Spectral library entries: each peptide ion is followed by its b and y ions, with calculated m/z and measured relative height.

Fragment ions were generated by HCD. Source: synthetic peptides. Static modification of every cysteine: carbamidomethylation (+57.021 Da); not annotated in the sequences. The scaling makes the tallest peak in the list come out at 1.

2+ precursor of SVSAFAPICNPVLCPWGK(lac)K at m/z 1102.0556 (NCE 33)
147.113=0.04 (y1+); 187.108=0.25 (b2+); 274.140=0.13 (b3+); 345.177=0.13 (b4+); 347.229=0.11 (y2+)
404.250=0.29 (y3+); 492.245=0.06 (b5+); 563.282=0.03 (b6+); 590.330=0.10 (y4+); 687.382=1.00 (y5+)

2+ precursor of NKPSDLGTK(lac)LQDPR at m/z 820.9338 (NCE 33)
175.119=0.06 (y1+); 243.145=0.05 (b2+); 272.172=1.00 (y2+); 340.198=0.01 (b3+); 387.199=0.01 (y3+)
427.230=0.01 (b4+); 515.257=0.02 (y4+); 542.257=0.01 (b5+); 607.822=0.01 (y10++); 628.341=0.03 (y5+)
651.338=0.01 (y11++); 655.341=0.01 (b6+); 699.865=0.07 (y12++); 712.362=0.01 (b7+); 763.912=0.01 (y13++)
813.410=0.01 (b8+); 828.457=0.03 (y6+); 929.505=0.02 (y7+); 986.527=0.11 (y8+); 1013.526=0.01 (b9+)
1099.611=0.08 (y9+); 1126.610=0.01 (b10+); 1214.638=0.03 (y10+); 1254.669=0.01 (b11+); 1301.670=0.06 (y11+)
1369.696=0.10 (b12+); 1398.722=0.36 (y12+)

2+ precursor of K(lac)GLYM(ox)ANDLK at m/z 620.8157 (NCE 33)
147.113=0.41 (y1+); 258.145=0.75 (b2+); 260.197=0.40 (y2+); 341.167=0.02 (b5++); 371.229=1.00 (b3+)
375.224=0.11 (y3+); 435.705=0.04 (y7++); 489.267=0.14 (y4+); 491.221=0.02 (b8++); 534.292=0.06 (b4+)
560.304=0.31 (y5+); 681.328=0.05 (b5+); 707.339=0.34 (y6+); 752.365=0.03 (b6+); 870.403=0.49 (y7+)
981.435=0.16 (b8+); 983.487=0.22 (y8+); 1040.508=0.46 (y9+)

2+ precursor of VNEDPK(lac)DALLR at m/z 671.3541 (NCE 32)
175.119=0.47 (y1+); 214.119=0.49 (b2+); 288.203=0.33 (y2+); 343.161=0.11 (b3+); 401.287=0.01 (y3+)
442.764=0.25 (y7++); 458.188=0.15 (b4+); 472.324=0.16 (y4+); 500.277=0.03 (y8++); 587.351=0.18 (y5+)
621.820=0.04 (y10++); 787.467=0.05 (y6+); 884.520=1.00 (y7+); 999.547=0.23 (y8+); 1128.589=0.19 (y9+)
1242.632=0.08 (y10+)

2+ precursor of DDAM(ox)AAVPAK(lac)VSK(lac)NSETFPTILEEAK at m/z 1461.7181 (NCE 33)
302.098=0.21 (b3+); 347.193=0.15 (y3+); 449.134=0.27 (b4+); 520.171=0.52 (b5+); 589.319=0.45 (y5+)
591.208=0.91 (b6+); 690.276=0.27 (b7+); 900.504=1.00 (y8+); 1047.572=0.18 (y9+); 1765.885=0.21 (y15+)

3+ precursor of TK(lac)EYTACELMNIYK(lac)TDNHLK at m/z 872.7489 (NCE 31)
147.113=0.22 (y1+); 260.197=0.14 (y2+); 302.171=1.00 (b2+); 364.190=0.05 (y6++); 383.685=0.03 (b6++)
397.256=0.16 (y3+); 431.214=0.62 (b3+); 463.700=0.02 (b7++); 511.299=0.33 (y4+); 545.780=0.22 (y8++)
594.277=0.18 (b4+); 602.322=0.09 (y9++); 626.326=0.13 (y5+); 695.325=0.16 (b5+); 724.864=0.09 (y11++)
727.373=0.47 (y6+); 766.362=0.09 (b6+); 926.392=0.02 (b7+); 927.489=0.42 (y7+); 945.437=0.05 (b14++)
995.960=0.02 (b15++); 1090.553=0.82 (y8+); 1179.025=0.09 (b18++); 1203.637=0.19 (y9+); 1317.680=0.38 (y10+)
1448.720=0.31 (y11+); 1561.804=0.05 (y12+); 1690.847=0.01 (y13+)

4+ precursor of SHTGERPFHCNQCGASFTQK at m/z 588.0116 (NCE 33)
147.113=0.17 (y1+); 225.098=1.00 (b2+); 262.147=0.02 (y4++); 275.171=0.13 (y2+); 326.146=0.13 (b3+)
334.659=0.05 (b6++); 376.219=0.31 (y3+); 403.845=0.05 (b10+++); 441.860=0.31 (b11+++); 449.708=0.05 (y8++)
456.720=0.04 (b8++); 484.546=0.25 (b12+++); 523.287=0.18 (y4+); 525.249=0.15 (b9++); 528.894=0.06 (y13+++)
556.897=0.04 (b14+++); 580.576=0.03 (b15+++); 605.265=0.11 (b10++); 609.586=0.04 (b16+++); 610.320=0.47 (y5+)
662.286=0.38 (b11++); 668.311=0.03 (b6+); 681.357=0.19 (y6+); 708.983=0.10 (y18+++); 726.315=0.23 (b12++)
738.378=0.71 (y7+); 792.838=0.05 (y13++); 834.841=0.09 (b14++); 870.360=0.05 (b15++); 898.409=0.36 (y8+)
912.432=0.08 (b8+); 913.876=0.04 (b16++); 1026.467=0.03 (y9+); 1049.491=0.08 (b9+)

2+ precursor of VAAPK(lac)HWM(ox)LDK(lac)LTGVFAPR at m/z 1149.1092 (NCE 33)
171.113=0.40 (b2+); 175.119=0.42 (y1+); 242.150=0.24 (b3+); 272.172=0.52 (y2+); 343.209=0.40 (y3+)
490.277=0.42 (y4+); 539.319=0.22 (b5+); 589.346=0.19 (y5+); 646.367=0.33 (y6+); 676.378=0.43 (b6+)
747.415=0.34 (y7+); 860.499=0.36 (y8+); 862.457=0.45 (b7+); 879.953=0.34 (y14++); 1028.538=0.84 (y16++)
1060.615=1.00 (y9+); 1175.642=0.48 (y10+); 1288.726=0.62 (y11+); 1435.761=0.27 (y12+); 1621.841=0.34 (y13+)

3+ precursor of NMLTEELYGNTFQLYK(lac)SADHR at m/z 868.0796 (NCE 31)
175.119=0.61 (y1+); 246.091=0.57 (b2+); 312.178=1.00 (y2+); 359.175=0.49 (b3+); 393.199=0.05 (y6++)
427.205=0.13 (y3+); 460.222=0.02 (b4+); 498.242=0.20 (y4+); 531.272=0.02 (y8++); 585.274=0.22 (y5+)
589.265=0.01 (b5+); 595.302=0.15 (y9++); 668.836=0.08 (y10++); 718.308=0.01 (b6+); 776.381=0.15 (y12++)
785.390=0.37 (y6+); 804.892=0.22 (y13++); 831.392=0.15 (b7+); 942.966=0.16 (y15++); 948.453=0.31 (y7+)
1007.487=0.32 (y16++); 1061.537=0.28 (y8+); 1088.517=0.04 (b18++); 1122.532=0.10 (y18++); 1179.074=0.13 (y19++)
1189.596=0.30 (y9+); 1214.560=0.08 (b20++); 1244.594=0.12 (y20++); 1336.664=0.07 (y10+); 1437.712=0.03 (y11+)
1551.755=0.06 (y12+); 1608.776=0.05 (y13+); 1771.840=0.05 (y14+)

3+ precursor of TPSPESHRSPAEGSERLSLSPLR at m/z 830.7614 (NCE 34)
175.119=1.00 (y1+); 199.108=0.10 (b2+); 286.140=0.16 (b3+); 288.203=0.13 (y2+); 336.706=0.11 (y6++)
383.193=0.10 (b4+); 393.248=0.14 (y7++); 472.288=0.80 (y4+); 672.404=0.74 (y6+); 785.488=0.51 (y7+)

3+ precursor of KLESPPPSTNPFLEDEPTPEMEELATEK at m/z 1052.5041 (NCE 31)
147.113=0.27 (y1+); 189.105=0.04 (y3++); 242.186=0.07 (b2+); 276.155=0.22 (y2+); 371.229=0.16 (b3+)
377.203=0.03 (y3+); 448.240=0.05 (y4+); 458.261=0.07 (b4+); 540.250=0.03 (y9++); 555.314=0.04 (b5+)
561.324=0.10 (y5+); 574.801=0.13 (b11++); 588.776=0.60 (y10++); 639.300=0.18 (y11++); 648.335=0.28 (b12++)
687.826=0.08 (y12++); 690.367=0.01 (y6+); 752.348=0.09 (y13++); 769.398=0.15 (b14++); 819.409=0.11 (y7+)
826.912=0.03 (b15++); 891.433=0.12 (b16++); 950.450=0.20 (y8+); 1051.542=0.23 (b10+); 1079.493=0.20 (y9+)
1176.545=0.72 (y10+); 1204.047=0.07 (y21++); 1233.573=0.04 (b22++); 1252.573=0.07 (y22++); 1277.593=0.09 (y11+)
1298.094=0.05 (b23++); 1301.099=0.05 (y23++); 1349.626=0.01 (y24++); 1354.636=0.04 (b24++); 1374.646=1.00 (y12+)
1408.747=0.08 (b13+); 1503.688=0.14 (y13+); 1505.200=0.06 (b27++); 1618.715=0.01 (y14+); 1781.859=0.11 (b16+)

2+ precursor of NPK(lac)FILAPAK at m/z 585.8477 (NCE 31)
147.113=0.32 (y1+); 212.103=0.07 (b2+); 218.150=0.09 (y2+); 306.708=0.01 (y6++); 315.203=1.00 (y3+)
386.240=0.36 (y4+); 393.231=0.03 (b6++); 412.219=0.30 (b3+); 428.750=0.02 (b7++); 477.276=0.01 (b8++)
480.300=0.04 (y8++); 499.324=0.29 (y5+); 528.826=0.78 (y9++); 559.287=0.12 (b4+); 612.408=0.22 (y6+)
759.476=0.68 (y7+); 785.456=0.08 (b6+); 856.493=0.07 (b7+); 959.592=0.16 (y8+); 1024.583=0.01 (b9+)
1056.645=0.02 (y9+)

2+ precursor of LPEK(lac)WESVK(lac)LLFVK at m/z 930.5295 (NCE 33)
147.113=1.00 (y1+); 211.144=0.96 (b2+); 246.181=0.37 (y2+); 340.187=0.22 (b3+); 393.250=0.44 (y3+)
506.334=0.21 (y4+); 540.303=0.33 (b4+); 819.534=0.18 (y6+); 1005.634=0.23 (y8+); 1134.677=0.30 (y9+)
1241.641=0.32 (b9+); 1320.756=0.83 (y10+)

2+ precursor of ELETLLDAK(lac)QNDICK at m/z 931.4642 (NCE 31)
147.113=0.60 (y1+); 243.134=1.00 (b2+); 307.143=0.04 (y2+); 372.177=0.50 (b3+); 473.224=0.42 (b4+)
535.254=0.10 (y4+); 586.308=0.64 (b5+); 638.814=0.03 (y10++); 721.854=0.04 (b12++); 778.396=0.08 (b13++)
814.419=0.18 (b7+); 885.456=0.14 (b8+); 1163.536=0.05 (y9+); 1276.620=0.05 (y10+); 1442.701=0.05 (b12+)